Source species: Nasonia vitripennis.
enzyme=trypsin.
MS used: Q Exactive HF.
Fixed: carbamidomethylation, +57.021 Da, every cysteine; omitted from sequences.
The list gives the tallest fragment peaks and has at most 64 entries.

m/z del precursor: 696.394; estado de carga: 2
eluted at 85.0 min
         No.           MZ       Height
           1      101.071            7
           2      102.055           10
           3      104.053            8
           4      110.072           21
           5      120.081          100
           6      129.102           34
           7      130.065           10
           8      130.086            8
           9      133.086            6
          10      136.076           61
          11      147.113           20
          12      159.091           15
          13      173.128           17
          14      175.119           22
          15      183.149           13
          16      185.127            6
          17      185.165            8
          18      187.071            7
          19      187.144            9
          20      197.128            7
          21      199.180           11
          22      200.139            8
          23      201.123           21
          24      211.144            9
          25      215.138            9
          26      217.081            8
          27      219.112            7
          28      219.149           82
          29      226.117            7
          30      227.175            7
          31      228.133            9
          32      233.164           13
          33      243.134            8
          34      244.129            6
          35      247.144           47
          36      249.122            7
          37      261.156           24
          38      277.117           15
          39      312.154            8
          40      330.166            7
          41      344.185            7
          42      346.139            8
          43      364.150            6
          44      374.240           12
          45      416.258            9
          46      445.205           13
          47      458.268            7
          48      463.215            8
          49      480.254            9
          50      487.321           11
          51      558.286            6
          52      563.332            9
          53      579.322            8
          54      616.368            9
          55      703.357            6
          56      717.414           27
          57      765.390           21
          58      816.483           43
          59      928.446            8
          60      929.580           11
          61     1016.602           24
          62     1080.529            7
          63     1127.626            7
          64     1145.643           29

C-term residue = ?
K, lysine.

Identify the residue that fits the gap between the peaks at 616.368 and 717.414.
Measured gap 101.046 versus residue mass 101.048: a match to threonine (T).

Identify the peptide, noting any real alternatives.
* VFESIVTELLNK: secure, 99%

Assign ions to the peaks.
120.081 is immonium F; 219.149 is a2; 247.144 is b2; 816.483 is y7; 129.102 is y1-H2O; 1145.643 is y10; 717.414 is y6; 261.156 is y2; 1016.602 is y9; 201.123 is int(SI); 147.113 is y1; 173.128 is int(SI-CO); 277.117 is int(FE); 445.205 is b4-H2O; 374.240 is y3; 487.321 is y4; 199.180 is int(LL-CO); 102.055 is immonium E; 616.368 is y5; 215.138 is int(EL-CO); 228.133 is int(LN); 130.086 is y1-NH3; 200.139 is int(LN-CO); 463.215 is b4; 312.154 is int(ESI-H2O); 217.081 is int(ES); 243.134 is int(EL); 346.139 is int(FES-H2O); 1127.626 is y10-H2O; 330.166 is int(ESI); 227.175 is int(LL); 249.122 is int(FE-CO); 364.150 is int(FES); 558.286 is b5-H2O; 244.129 is y2-NH3